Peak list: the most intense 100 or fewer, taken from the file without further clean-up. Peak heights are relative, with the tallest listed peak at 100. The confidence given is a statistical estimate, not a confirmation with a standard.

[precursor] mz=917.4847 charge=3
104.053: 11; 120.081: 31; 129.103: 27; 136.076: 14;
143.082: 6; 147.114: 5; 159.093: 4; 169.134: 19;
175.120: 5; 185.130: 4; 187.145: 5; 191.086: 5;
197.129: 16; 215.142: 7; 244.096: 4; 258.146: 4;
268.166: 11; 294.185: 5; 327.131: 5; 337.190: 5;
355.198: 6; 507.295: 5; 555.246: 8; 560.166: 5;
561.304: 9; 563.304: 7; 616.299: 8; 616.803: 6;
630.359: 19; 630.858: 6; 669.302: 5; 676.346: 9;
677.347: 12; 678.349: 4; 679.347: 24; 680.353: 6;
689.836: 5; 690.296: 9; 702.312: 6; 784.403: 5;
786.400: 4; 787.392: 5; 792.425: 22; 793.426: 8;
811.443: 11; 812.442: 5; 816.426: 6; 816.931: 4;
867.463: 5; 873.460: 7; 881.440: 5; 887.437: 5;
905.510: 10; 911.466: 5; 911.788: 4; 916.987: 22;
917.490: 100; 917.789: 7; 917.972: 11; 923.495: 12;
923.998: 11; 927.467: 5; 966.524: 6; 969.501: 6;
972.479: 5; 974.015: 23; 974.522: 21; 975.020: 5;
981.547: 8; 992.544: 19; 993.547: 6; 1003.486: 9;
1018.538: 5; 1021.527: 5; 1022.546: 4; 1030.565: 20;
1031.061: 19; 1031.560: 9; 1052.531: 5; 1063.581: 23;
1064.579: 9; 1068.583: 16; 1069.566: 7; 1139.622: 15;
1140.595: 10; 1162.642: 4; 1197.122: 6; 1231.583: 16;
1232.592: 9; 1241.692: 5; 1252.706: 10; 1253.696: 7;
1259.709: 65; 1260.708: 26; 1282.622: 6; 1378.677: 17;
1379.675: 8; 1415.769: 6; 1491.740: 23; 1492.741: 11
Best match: KMVGFNPDNIDFIPVASLLGDNVFK
Posterior probability: 0.99
Mods: none
Error: +6.3 ppm
Cleavages seen: 16 of 24
Protein: Elongation factor 1-alpha (tuf, Q6LXI1)
Specificity: one end was not made by the enzyme
Order not shown by the fragments: K1-F5, P7-N9, I10-D11, G20-D21
Marked peaks: {"147.114": "y1", "294.185": "y2", "197.129": "y3++", "507.295": "y4", "679.347": "y6", "792.425": "y7", "905.510": "y8", "992.544": "y9", "1063.581": "y10", "1162.642": "y11", "1259.709": "y12", "630.359": "y12++", "563.304": "b5", "677.347": "b6", "1003.486": "b9", "1231.583": "b11", "616.299": "b11++", "1378.677": "b12", "689.836": "b12++", "1491.740": "b13", "129.103": "y1-H2O", "1241.692": "y12-H2O", "786.400": "b14-NH3++", "911.466": "prec-H2O+++", "917.490": "prec+++", "258.146": "int. VAS", "268.166": "int. PVA", "327.131": "int. NPD", "355.198": "int. PVAS", "555.246": "int. PDNID", "702.312": "int. PDNIDF", "104.053": "Imm-M", "120.081": "Imm-F", "616.803": "b11++ isotope", "630.858": "y12++ isotope", "678.349": "b6 isotope", "680.353": "y6 isotope", "793.426": "y7 isotope", "993.547": "y9 isotope", "1064.579": "y10 isotope", "1232.592": "b11 isotope", "1260.708": "y12 isotope", "1379.675": "b12 isotope", "1492.741": "b13 isotope"}

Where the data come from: The study covers Nitratidesulfovibrio vulgaris str. Hildenborough and Methanococcus maripaludis S2. Conditions of this sample: material: whole cells; medium: CCMA medium, anaerobic, 37 °C; time: stationary phase. The proteins underwent trypsin digestion. Data were collected with HCD fragmentation on Orbitrap Exploris 480.